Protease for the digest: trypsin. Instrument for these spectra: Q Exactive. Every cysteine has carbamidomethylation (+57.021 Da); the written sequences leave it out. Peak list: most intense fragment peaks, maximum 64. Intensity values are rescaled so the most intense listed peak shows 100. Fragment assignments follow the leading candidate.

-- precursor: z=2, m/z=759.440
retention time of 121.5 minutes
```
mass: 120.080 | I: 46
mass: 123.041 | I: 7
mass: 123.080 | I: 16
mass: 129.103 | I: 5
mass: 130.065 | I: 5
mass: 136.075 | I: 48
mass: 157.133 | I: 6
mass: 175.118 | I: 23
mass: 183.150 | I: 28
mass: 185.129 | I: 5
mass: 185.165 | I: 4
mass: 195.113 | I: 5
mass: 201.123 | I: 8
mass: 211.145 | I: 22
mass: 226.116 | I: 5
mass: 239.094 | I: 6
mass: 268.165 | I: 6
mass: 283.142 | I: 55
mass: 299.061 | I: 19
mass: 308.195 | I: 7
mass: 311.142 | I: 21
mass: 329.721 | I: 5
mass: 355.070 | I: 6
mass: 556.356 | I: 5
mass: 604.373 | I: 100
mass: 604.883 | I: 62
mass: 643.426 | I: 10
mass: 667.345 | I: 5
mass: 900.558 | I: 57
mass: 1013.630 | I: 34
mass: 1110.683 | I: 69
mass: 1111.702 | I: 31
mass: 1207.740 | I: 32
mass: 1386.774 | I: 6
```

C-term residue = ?
R = arginine.

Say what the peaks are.
175.118 y1 +R
643.426 y5
900.558 y8 +GSI
1013.630 y9 +L
1110.683 y10 +P
1207.740 y11 +P
604.373 y11++
311.142 b2 +YF
283.142 a2
183.150 PL-CO internal
195.113 PP internal
201.123 SI internal
211.145 PL internal
268.165 PLG internal
308.195 PPL internal
120.080 F immonium
136.075 Y immonium

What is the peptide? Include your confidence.
YFPPLGSILILER, 0.99

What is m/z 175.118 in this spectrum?
The signal at m/z 175.118 is annotated y1: the last residue (R), charge 1+.

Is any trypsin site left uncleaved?
No.

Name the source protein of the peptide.
Polynucleotide 5'-hydroxyl-kinase NOL9 (Nol9, A0A8I5YBW7), residues 233 to 245.

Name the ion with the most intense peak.
m/z 604.373 is assigned as y11++, that is, the last 11 residues (PPLGSILILER), charge 2+.